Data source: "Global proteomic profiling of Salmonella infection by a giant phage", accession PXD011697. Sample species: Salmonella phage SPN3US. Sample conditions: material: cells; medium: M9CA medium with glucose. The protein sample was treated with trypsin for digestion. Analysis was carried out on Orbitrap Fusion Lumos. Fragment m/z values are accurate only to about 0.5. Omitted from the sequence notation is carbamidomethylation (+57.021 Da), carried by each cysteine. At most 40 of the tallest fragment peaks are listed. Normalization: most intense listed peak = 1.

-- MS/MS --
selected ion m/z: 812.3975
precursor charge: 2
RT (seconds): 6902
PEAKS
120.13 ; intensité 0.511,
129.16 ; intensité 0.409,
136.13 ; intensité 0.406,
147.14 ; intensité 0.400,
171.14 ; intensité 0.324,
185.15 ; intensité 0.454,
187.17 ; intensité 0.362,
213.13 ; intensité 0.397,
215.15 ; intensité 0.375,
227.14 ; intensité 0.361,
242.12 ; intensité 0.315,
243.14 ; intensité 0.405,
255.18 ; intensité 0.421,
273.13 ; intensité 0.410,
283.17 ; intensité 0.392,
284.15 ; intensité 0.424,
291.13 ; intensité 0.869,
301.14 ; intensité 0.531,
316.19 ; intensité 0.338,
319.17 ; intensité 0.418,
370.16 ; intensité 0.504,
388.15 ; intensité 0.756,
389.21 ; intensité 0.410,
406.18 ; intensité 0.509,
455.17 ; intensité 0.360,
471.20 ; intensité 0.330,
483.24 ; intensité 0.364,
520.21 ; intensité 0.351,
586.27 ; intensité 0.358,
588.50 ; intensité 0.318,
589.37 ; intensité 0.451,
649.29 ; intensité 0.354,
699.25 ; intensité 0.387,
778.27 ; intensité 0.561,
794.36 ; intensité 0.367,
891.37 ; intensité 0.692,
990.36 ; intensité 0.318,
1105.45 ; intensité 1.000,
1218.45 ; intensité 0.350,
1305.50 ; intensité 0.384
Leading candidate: (ac)-EFSIDVLEEMLEK
Conf.: 70%
Alternatives: none found
Precursor neutral mass: 1622.780 Da
Peak annotations:
120.13 → Imm-F
147.14 → y1
291.13 → a2
301.14 → b2-H2O
319.17 → b2
388.15 → b3-H2O
406.18 → b3
520.21 → y4
649.29 → y5
778.27 → y6
891.37 → y7
990.36 → y8
1105.45 → y9
1218.45 → y10
1305.50 → y11